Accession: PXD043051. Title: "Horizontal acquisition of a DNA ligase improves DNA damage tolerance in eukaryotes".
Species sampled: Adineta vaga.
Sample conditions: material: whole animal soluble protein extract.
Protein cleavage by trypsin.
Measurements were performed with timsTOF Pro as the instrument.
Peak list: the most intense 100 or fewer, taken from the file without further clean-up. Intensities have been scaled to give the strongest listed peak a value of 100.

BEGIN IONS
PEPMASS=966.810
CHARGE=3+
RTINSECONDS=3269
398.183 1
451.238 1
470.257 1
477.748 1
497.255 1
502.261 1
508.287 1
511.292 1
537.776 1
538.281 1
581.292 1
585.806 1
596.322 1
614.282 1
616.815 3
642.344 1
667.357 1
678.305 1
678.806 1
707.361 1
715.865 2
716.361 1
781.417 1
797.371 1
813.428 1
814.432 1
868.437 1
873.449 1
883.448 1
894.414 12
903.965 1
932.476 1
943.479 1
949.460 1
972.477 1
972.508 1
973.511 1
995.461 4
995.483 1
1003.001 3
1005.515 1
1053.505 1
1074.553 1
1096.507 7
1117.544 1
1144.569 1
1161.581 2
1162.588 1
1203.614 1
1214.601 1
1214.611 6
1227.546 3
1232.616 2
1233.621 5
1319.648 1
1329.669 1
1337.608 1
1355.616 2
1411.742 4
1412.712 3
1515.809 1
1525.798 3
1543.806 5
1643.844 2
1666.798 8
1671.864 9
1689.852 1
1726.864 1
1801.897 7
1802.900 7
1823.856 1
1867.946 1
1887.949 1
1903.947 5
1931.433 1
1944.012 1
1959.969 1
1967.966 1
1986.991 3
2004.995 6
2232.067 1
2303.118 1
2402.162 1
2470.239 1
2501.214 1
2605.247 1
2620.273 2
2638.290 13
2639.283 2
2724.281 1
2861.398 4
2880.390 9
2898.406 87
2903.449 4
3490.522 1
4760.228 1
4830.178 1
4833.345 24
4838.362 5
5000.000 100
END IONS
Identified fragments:
1666.798 → y14
2232.067 → y21
2303.118 → y22
2402.162 → y23
2501.214 → y24
2638.290 → y25
1319.648 → y25^2+
398.183 → b3
497.255 → b4
596.322 → b5
667.357 → b6
932.476 → b9
502.261 → b10^2+
1074.553 → b11
537.776 → b11^2+
1161.581 → b12
581.292 → b12^2+
1232.616 → b13
616.815 → b13^2+
1329.669 → b14
2724.281 → b26
1214.611 → b13-18
2898.406 → prec
538.281 → b11^2+ iso1
1162.588 → b12 iso1
2639.283 → y25 iso1
What it could be:
#1 YPHVVAGAHAASAPILQM(+15.99)TTPC(+57.02)EAFSR (90%)
Mods: oxidation on M18 and carbamidomethylation on C22
Elemental formula: C127H196N36O38S2
Theoretical neutral mass: 2897.3953 Da